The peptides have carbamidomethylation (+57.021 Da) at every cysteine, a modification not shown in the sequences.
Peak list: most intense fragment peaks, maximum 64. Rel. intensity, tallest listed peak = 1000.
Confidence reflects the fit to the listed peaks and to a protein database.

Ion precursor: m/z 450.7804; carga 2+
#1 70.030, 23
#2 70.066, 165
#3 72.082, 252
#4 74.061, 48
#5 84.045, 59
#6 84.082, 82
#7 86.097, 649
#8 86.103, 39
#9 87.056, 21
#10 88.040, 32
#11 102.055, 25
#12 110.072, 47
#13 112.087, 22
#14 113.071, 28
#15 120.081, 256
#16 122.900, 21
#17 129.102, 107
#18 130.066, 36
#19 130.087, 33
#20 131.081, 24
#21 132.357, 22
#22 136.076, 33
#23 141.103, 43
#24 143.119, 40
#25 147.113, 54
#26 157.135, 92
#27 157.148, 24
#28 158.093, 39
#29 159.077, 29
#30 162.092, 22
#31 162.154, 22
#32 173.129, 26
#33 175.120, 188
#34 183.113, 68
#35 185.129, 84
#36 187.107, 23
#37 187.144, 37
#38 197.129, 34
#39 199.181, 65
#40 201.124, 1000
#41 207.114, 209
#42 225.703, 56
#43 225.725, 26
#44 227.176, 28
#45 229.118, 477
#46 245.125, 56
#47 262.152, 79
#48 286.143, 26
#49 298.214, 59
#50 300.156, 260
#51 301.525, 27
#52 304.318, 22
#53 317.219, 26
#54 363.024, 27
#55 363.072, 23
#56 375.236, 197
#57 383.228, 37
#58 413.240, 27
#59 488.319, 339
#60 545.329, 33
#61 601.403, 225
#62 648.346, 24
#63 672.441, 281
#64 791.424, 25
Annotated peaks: y(1) at 175.120; y(2) at 262.152; y(3) at 375.236; y(4) at 488.319; y(5) at 601.403; y(6) at 672.441; b(2) at 229.118; b(3) at 300.156; b(4) at 413.240; y(1)-NH3 at 158.093; y(2)-NH3 at 245.125; a(1) at 88.040; a(2) at 201.124; internal-LA-CO at 157.135; internal-LA at 185.129; internal-LL-CO at 199.181; internal-LL at 227.176; internal-LAL at 298.214; imm. L/I at 86.097; imm. R-NH3 at 112.087
Match: DLALLISR (confidence 0.99)
Molecular formula: C40H73N11O12
Theoretical neutral mass: 899.5440 Da
Share of listed intensity explained: 65%
Neutral mass: 899.546 Da

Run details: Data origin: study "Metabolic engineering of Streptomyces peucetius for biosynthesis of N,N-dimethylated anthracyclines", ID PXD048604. The material is from Streptomyces peucetius subsp. caesius. Digestion enzyme: trypsin. Setup: Q Exactive HF, HCD.